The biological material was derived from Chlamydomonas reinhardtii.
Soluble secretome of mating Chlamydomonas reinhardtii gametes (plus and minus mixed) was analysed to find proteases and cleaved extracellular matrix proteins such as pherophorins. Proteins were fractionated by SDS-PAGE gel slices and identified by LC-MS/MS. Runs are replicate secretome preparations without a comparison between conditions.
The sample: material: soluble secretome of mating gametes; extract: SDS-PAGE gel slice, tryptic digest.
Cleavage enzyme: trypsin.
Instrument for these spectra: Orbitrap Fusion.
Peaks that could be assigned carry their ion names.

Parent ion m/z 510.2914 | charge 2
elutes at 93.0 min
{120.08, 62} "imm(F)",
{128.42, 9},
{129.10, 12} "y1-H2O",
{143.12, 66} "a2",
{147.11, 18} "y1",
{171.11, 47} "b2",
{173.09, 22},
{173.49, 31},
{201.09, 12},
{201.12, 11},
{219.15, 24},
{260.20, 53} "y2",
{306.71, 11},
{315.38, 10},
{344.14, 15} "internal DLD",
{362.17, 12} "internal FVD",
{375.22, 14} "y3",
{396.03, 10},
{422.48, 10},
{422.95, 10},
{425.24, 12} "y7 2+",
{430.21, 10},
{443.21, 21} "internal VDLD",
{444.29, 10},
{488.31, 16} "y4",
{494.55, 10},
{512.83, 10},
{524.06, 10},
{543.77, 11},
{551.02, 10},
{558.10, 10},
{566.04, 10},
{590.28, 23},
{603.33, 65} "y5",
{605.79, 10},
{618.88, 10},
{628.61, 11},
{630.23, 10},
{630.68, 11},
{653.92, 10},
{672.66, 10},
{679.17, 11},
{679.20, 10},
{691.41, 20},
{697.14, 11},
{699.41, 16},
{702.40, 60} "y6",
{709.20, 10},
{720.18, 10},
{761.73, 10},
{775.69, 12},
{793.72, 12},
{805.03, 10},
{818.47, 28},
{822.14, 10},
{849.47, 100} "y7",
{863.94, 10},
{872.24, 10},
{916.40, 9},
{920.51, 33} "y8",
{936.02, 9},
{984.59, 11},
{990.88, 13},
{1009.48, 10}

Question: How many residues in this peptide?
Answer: It contains 9 residues.

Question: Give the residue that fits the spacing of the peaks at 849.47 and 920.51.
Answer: The difference is 71.04, which corresponds to alanine (A), residue mass 71.04.

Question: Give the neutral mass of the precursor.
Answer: Taking the proton mass 1.00728 off the m/z and then multiplying by 2 gives 1018.568 Da.

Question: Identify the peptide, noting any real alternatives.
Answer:
  VAFVDLDIK (99%)

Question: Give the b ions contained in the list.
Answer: b2.

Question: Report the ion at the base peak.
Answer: The peak at m/z 849.47 is the ion y7, which here means the last 7 residues (FVDLDIK), charge 1+.

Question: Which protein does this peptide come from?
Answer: Inositol-pentakisphosphate 2-kinase (CHLRE_04g229000v5, A0A2K3DUX1), residues 585 to 593.